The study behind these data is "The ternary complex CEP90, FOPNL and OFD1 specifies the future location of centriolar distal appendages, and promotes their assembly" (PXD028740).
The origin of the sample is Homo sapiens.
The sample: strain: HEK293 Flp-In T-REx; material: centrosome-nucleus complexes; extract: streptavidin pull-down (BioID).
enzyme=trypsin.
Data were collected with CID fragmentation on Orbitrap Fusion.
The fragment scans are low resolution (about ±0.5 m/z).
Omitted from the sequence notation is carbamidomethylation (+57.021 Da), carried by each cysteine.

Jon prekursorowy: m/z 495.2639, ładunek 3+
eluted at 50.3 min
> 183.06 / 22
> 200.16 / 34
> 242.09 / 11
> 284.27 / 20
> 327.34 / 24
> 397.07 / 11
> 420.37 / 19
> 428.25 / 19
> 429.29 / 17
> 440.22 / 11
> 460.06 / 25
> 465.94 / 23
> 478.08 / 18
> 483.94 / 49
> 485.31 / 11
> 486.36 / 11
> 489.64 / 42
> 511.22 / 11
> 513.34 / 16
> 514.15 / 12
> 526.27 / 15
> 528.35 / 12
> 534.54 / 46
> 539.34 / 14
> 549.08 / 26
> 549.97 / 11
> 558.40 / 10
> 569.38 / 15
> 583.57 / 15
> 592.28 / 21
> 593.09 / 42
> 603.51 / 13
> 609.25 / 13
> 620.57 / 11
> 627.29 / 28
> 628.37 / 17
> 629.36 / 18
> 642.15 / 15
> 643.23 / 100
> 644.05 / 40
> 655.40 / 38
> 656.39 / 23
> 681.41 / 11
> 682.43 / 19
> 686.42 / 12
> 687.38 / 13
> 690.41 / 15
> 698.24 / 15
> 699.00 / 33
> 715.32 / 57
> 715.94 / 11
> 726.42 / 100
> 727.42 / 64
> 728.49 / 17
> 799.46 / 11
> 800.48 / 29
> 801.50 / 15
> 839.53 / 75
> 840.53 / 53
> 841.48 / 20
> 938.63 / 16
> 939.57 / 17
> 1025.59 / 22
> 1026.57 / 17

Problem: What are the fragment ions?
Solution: 284.27 [y2], 526.27 [y4], 655.40 [y5], 726.42 [y6], 839.53 [y7], 420.37 [y7++], 938.63 [y8], 1025.59 [y9], 513.34 [y9++], 549.08 [y10++], 643.23 [y12++], 200.16 [b2], 489.64 [precursor-H2O+++], 1026.57 [y9 isotope]

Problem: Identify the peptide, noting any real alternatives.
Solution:
1. AQTSASVLAEELHK (prob. 99%)

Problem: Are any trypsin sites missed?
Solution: Zero.

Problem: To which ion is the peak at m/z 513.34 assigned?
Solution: m/z 513.34 = y9++; the last 9 residues (SVLAEELHK), charge 2+.

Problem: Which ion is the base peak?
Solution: m/z 643.23 is y12++: the last 12 residues (TSASVLAEELHK), charge 2+.

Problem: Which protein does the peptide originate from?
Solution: Kinectin (KTN1, Q86UP2), residues 594 to 607.